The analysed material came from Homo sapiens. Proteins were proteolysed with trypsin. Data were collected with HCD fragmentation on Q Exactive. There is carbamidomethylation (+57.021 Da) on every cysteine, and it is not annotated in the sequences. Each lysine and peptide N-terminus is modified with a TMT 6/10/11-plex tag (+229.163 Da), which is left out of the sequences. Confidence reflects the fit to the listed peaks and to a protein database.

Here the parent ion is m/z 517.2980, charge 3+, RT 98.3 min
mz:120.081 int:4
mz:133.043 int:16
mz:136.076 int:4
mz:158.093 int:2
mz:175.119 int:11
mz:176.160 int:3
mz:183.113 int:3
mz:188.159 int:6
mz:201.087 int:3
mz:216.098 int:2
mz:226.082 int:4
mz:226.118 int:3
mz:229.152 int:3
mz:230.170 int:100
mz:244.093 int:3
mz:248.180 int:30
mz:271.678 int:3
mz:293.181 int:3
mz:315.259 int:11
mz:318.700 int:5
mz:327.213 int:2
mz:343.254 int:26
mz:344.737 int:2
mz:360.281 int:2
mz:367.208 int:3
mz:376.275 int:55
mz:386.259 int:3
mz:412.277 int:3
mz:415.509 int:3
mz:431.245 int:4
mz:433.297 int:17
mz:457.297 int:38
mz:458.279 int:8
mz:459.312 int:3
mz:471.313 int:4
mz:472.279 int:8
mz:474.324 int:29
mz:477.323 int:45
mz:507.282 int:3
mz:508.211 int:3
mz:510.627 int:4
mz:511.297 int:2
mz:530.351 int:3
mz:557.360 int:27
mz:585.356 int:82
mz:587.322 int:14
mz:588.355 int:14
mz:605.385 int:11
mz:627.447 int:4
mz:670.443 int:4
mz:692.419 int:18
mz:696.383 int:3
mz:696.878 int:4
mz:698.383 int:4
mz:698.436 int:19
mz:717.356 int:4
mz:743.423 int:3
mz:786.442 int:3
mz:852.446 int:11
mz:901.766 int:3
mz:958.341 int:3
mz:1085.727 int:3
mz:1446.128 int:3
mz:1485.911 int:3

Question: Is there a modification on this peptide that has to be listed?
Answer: Negative.

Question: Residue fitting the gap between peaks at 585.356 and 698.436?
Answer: The two peaks differ by 113.080; this matches leucine or isoleucine (L/I), residue mass 113.084.

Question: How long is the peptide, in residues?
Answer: A total of 9 residues.

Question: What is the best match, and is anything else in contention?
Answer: INQLCSQTK
ID confidence: firm
Lower-ranked matches: none

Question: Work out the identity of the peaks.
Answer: 133.043 = Imm-C(cam) | 216.098 = internal SQ | 230.170 = cleaved tag | 315.259 = a_1 | 343.254 = b_1 | 376.275 = y_1 | 457.297 = b_2 | 459.312 = y_2-H2O | 477.323 = y_2 | 511.297 = precursor-H2O+++ | 557.360 = a_3 | 585.356 = b_3 | 588.355 = y_3-NH3 | 605.385 = y_3 | 670.443 = a_4 | 692.419 = y_4 | 698.436 = b_4 | 852.446 = y_5

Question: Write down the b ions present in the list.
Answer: b1, b2, b3 and b4.